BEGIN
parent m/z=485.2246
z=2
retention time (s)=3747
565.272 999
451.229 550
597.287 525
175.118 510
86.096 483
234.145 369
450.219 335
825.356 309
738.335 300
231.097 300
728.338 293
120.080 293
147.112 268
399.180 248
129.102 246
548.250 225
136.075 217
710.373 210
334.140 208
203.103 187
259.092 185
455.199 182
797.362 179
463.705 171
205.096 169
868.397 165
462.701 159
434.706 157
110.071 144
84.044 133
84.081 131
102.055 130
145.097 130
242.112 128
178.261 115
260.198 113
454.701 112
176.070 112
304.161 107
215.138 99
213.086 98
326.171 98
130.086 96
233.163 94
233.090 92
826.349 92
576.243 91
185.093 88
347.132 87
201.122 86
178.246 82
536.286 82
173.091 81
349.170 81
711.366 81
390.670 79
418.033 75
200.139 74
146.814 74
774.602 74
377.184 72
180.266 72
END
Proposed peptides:
  TAS(-18.01)YNFER - 0.90
Modifications: dehydration on S3; Elemental formula: C43H60N12O14; Calculated mass: 968.4352 Da; Precursor mass error: -0.6 ppm; Matched intensity: 40%; Bond coverage: 7 of 7; Order taken from the database: none
Explained peaks: [(565.272, "y4"), (451.229, "y3"), (175.118, "y1"), (728.338, "y5"), (120.080, "Imm-F"), (399.180, "y6²⁺"), (548.250, "y4-NH3"), (136.075, "Imm-Y"), (797.362, "y6"), (868.397, "y7"), (434.706, "y7²⁺"), (84.044, "Imm-E-H2O"), (102.055, "Imm-E"), (145.097, "a2"), (242.112, "b3"), (304.161, "y2"), (347.132, "internal S(-18.01)YN"), (173.091, "b2"), (390.670, "y6-NH3²⁺")]

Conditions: The sample: organism: Saccharomyces cerevisiae. Digest: trypsin. Which fragmentation method? HCD.